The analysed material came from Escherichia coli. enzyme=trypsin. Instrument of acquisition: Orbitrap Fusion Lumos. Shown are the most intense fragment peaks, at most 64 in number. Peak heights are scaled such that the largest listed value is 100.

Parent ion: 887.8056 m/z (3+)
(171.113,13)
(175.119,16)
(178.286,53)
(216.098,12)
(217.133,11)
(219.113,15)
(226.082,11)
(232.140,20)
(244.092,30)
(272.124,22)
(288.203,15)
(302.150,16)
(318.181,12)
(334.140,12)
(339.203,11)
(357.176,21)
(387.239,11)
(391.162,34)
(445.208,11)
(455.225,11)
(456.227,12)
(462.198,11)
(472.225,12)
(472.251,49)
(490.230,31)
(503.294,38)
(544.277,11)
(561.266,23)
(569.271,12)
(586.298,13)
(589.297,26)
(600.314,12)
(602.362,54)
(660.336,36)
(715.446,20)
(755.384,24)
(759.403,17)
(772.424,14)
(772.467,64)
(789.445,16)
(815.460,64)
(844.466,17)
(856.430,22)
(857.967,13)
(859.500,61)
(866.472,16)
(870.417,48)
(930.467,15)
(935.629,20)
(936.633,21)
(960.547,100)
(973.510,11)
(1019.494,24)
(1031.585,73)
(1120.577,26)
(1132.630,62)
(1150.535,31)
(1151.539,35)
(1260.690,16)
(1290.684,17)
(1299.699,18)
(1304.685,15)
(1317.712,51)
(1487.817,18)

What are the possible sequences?
VGDFAVAVGNPFGLGQTATSGIVSALGR, probability 99%

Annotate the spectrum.
175.119 = y(1), 232.140 = y(2), 503.294 = y(5), 602.362 = y(6), 715.446 = y(7), 772.467 = y(8), 859.500 = y(9), 960.547 = y(10), 1031.585 = y(11), 1132.630 = y(12), 1260.690 = y(13), 1317.712 = y(14), 1487.817 = y(16), 866.472 = y(18)++, 272.124 = b(3), 490.230 = b(5), 589.297 = b(6), 660.336 = b(7), 759.403 = b(8), 930.467 = b(10), 1299.699 = y(14)-H2O, 857.967 = y(18)-NH3++, 171.113 = internal AV, 219.113 = internal FA, 302.150 = internal PFG, 318.181 = internal FAV, 334.140 = internal DFA, 391.162 = internal GDFA, 600.314 = internal PFGLGQ

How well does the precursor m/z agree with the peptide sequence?
With a calculated m/z of 887.8047, the error comes to +1.0 ppm.

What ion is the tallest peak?
Identity of m/z 960.547: y(10) - the last 10 residues (TSGIVSALGR), charge 1+.

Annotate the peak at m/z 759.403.
Ion: b(8). m/z: 759.403. Corresponds to the first 8 residues (VGDFAVAV), charge 1+.